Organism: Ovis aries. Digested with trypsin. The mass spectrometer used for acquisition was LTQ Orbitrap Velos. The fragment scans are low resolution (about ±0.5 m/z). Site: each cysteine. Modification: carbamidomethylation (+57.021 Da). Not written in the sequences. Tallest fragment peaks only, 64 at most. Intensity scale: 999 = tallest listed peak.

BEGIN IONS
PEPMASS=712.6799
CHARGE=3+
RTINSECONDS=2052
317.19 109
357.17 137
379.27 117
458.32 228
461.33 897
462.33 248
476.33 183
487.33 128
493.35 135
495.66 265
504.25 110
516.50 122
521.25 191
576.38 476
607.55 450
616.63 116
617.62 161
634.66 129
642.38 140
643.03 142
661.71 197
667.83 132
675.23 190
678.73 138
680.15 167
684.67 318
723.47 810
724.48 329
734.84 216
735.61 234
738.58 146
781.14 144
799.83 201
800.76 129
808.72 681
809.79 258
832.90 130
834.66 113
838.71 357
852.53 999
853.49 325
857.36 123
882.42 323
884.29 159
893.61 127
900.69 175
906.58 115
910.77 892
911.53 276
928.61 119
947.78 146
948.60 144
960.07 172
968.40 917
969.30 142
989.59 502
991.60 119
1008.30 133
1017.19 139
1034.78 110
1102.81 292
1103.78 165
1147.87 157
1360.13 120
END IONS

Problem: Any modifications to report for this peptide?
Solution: The answer is no.

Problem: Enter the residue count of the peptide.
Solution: The peptide has 18 residues.

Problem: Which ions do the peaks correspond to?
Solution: 317.19 b3, 357.17 b4-NH3, 461.33 y4, 462.33 y4 isotope, 504.25 b5-NH3, 521.25 b5, 576.38 y5, 643.03 b11²⁺, 684.67 y11²⁺, 723.47 y6, 724.48 y6 isotope, 734.84 y12²⁺, 781.14 b13²⁺, 808.72 y13²⁺, 838.71 b14²⁺, 852.53 y7, 853.49 y7 isotope, 882.42 y14²⁺, 906.58 b8, 910.77 y15²⁺, 968.40 y16²⁺, 989.59 y8

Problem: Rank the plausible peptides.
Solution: NSDGFFTHKLHEFDGKTR (99%)

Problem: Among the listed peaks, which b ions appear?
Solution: b3, b5, b8, b11, b13 and b14.

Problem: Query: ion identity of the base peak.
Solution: The m/z 852.53 peak is y7, meaning the last 7 residues (EFDGKTR), charge 1+.

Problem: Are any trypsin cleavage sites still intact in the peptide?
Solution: The enzyme failed to cut after K9 and K16, giving a count of 2.

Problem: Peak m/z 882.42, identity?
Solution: For m/z 882.42, the assignment is y14²⁺: the last 14 residues (FFTHKLHEFDGKTR), charge 2+.